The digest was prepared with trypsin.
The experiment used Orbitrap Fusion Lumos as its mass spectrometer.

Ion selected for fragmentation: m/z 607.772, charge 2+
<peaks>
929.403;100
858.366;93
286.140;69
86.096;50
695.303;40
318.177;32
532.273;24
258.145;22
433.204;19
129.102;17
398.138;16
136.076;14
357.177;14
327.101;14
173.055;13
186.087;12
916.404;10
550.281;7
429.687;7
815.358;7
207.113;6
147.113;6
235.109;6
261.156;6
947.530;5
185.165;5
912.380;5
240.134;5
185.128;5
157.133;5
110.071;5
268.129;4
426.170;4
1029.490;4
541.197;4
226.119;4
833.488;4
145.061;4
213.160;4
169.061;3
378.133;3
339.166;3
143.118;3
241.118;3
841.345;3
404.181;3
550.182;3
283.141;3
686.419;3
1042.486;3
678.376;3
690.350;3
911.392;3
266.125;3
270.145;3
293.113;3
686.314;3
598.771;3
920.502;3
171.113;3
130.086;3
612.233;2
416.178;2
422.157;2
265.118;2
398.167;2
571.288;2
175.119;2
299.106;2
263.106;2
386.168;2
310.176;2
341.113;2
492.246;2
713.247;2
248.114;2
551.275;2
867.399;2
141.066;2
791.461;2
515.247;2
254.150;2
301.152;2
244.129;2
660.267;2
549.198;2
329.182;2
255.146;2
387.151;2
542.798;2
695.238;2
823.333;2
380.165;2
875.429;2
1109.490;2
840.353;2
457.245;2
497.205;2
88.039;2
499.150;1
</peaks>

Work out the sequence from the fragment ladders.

The precursor m/z of 607.772 at charge 2+ translates to a neutral mass of 1213.529 Da.

y series, C-terminal end first, starting from the mass of water plus a proton (19.018):
y1 147.113: +128.095 = K
y2 261.156: +114.043 = N
y3 318.177: +57.021 = G
y4 433.204: +115.027 = D
y5 532.273: +99.069 = V
y6 695.303: +163.030 = M(+31.99)
y7 858.366: +163.063 = Y
y8 929.403: +71.037 = A
y9 1042.486: +113.083 = L/I
Intact peptide (MH+) less the final y ion: 172.05 = a mass that would fit D + G

b series, reading in from the N-terminus, initial value a proton (1.007):
b2 173.055: +172.048 = a mass that would fit D + G
b3 286.140: +113.085 = L/I
b4 357.177: +71.037 = A

These steps get as far as <gap 172.048>LAYM(diox)VDGNK, leaving the gaps open. I and L are not distinguished.

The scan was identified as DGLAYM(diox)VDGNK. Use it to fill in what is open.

172.048 Da is DG, whose residues add up to 172.048.
Whole peptide: calculated 1213.529 Da, measured 1213.529.

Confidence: 90%
Ions assigned: immonium L/I (86.096), a1 (88.039), y1-H2O (129.102), y1-NH3 (130.086), immonium Y (136.076), GL-CO internal (143.118), a2 (145.061), y1 (147.113), LA-CO internal (157.133), GL internal (171.113), b2 (173.055), LA internal (185.128), AY-CO internal (207.113), AY internal (235.109), y2-NH3 (244.129), a3 (258.145), y2 (261.156), M(diox)V internal (263.106), b3-H2O (268.129), b3 (286.140), YM(diox)-CO internal (299.106), y3-NH3 (301.152), y3 (318.177), YM(diox) internal (327.101), a4 (329.182), b4-H2O (339.166), b4 (357.177), M(diox)VD internal (378.133), VDGN internal (386.168), AYM(diox) internal (398.138), y4-NH3 (416.178), YM(diox)V internal (426.170), y7++ (429.687), y4 (433.204), AYM(diox)V internal (497.205), y5-NH3 (515.247), y5 (532.273), YM(diox)VD internal (541.197), p-H2O++ (598.771), y6 (695.303), y7-H2O (840.353), y7-NH3 (841.345), y7 (858.366), y8-H2O (911.392), y8-NH3 (912.380), y8 (929.403), y9 (1042.486)